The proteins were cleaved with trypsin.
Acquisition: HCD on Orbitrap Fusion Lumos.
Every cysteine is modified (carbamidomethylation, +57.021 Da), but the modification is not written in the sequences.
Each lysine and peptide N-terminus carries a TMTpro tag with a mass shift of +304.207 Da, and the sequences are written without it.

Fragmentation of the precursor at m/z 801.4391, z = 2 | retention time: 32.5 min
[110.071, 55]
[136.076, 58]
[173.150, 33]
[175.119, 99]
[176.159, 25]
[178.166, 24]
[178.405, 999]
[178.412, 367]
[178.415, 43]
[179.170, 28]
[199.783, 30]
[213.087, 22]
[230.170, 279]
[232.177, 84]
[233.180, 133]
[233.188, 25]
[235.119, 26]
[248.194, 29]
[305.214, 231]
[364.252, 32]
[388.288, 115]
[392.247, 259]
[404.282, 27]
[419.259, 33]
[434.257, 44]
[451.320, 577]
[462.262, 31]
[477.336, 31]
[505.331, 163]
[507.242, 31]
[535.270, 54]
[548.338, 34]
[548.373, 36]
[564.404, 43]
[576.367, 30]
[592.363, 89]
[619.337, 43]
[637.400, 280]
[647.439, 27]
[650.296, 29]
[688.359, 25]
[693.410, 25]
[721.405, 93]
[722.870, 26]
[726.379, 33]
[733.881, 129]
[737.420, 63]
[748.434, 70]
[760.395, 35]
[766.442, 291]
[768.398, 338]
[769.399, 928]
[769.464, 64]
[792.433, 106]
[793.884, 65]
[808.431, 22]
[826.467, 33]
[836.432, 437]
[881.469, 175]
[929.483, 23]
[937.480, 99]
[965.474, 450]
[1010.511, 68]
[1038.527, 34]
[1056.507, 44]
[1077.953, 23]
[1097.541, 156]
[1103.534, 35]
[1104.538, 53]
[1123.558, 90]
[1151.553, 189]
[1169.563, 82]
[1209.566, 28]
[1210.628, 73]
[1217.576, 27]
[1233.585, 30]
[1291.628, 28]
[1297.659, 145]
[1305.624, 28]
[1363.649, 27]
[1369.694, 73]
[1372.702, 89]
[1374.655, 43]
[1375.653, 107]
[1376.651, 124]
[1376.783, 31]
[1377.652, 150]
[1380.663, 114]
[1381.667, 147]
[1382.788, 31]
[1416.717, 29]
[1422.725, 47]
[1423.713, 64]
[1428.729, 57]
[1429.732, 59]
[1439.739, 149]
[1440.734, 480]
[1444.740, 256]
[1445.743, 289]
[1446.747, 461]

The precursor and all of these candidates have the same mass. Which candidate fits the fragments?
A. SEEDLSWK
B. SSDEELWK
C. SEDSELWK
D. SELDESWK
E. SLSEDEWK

Which one? E, SLSEDEWK. Count the b and y ions that match: 7 for A, 6 for B, 6 for C, 6 for D and 14 for E.

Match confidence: 0.99
Assignments:
- y1, 451.320
- b6, 965.474
- b5, 836.432
- y3, 766.442
- y2, 637.400
- b1, 392.247
- tag ion, 305.214
- b7, 1151.553
- y4, 881.469
- b2, 505.331
- y6, 1097.541
- precursor-H2O^2, 792.433
- a6, 937.480
- b4, 721.405
- a7, 1123.558
- b3, 592.363
- y7, 1210.628
- y3-H2O, 748.434
- y5, 1010.511
- a1, 364.252
- a2, 477.336
- a4, 693.410
- a5, 808.431